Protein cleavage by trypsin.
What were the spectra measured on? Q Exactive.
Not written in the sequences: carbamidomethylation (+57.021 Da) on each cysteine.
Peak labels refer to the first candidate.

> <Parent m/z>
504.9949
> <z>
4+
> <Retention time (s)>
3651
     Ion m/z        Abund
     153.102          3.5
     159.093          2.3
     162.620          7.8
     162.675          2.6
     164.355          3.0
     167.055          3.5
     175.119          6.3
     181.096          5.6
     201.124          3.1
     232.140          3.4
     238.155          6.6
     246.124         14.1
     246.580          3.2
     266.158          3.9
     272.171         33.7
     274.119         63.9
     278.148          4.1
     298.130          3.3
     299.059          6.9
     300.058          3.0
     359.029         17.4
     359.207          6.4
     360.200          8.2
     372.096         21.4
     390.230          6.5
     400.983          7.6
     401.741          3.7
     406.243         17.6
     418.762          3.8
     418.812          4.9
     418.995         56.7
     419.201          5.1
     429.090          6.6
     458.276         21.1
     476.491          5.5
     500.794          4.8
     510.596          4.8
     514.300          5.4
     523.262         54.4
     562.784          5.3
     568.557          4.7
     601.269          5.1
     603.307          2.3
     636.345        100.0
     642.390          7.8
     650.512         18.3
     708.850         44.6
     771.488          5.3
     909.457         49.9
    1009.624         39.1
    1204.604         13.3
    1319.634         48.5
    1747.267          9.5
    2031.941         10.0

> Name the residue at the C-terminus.
Arginine [R].

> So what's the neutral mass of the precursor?
2015.950 Da = 4 × (m/z − 1.00728).

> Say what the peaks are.
* 153.102 = b(3)-H2O^2
* 175.119 = y(1)
* 272.171 = y(2)
* 390.230 = y(6)^2
* 406.243 = b(4)-H3PO4
* 514.300 = y(4)
* 601.269 = b(5)
* 642.390 = y(5)
* 708.850 = y(11)^2
* 1204.604 = y(9)
* 1319.634 = y(10)

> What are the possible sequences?
KPPT[+79.9663]PPDDYFHKLEPR - 0.99

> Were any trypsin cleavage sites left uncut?
1, on the C-terminal side of K12.